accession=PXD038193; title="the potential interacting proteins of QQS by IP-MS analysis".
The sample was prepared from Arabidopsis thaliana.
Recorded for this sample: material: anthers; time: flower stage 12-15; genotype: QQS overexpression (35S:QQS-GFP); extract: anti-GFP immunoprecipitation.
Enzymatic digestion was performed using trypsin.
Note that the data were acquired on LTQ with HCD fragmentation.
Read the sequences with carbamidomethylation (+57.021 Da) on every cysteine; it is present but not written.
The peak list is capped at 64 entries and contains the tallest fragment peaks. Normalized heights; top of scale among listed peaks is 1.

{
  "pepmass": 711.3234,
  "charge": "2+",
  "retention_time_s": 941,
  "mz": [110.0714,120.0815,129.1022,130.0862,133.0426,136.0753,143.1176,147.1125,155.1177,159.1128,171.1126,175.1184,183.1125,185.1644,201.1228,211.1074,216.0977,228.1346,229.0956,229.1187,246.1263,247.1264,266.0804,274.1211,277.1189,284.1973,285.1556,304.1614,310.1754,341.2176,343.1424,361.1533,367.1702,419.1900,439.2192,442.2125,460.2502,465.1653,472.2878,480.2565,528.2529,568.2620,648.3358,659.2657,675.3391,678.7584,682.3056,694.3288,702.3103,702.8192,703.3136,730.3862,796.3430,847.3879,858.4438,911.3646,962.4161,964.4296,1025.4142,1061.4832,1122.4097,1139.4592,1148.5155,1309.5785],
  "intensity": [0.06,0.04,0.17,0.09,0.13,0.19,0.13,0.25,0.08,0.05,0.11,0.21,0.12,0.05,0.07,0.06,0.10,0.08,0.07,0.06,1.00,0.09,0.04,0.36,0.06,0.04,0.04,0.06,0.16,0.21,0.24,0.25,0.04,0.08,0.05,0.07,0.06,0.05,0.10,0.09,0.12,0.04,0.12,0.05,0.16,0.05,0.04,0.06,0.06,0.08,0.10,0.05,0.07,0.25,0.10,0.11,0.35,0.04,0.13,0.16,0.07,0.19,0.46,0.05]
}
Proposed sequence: CLSVDGDSQGVER
Match confidence: 99%
Elemental formula: C55H92N18O24S; Monoisotopic mass: 1420.6253 Da; Error: +4.9 ppm; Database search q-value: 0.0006; Precursor neutral mass: 1420.632 Da
Labelled peaks:
mz,ion
133.0426,a1
175.1184,y1
183.1125,int LS-H2O
201.1228,int LS
211.1074,int VE-H2O
216.0977,int SQ
229.1187,int VE
246.1263,a2
274.1211,b2
285.1556,int QGV
304.1614,y2
343.1424,b3-H2O
361.1533,b3
442.2125,b4-H2O
460.2502,y4
675.3391,y6
702.3103,p-H2O²⁺
847.3879,y8
962.4161,y9
1061.4832,y10
1148.5155,y11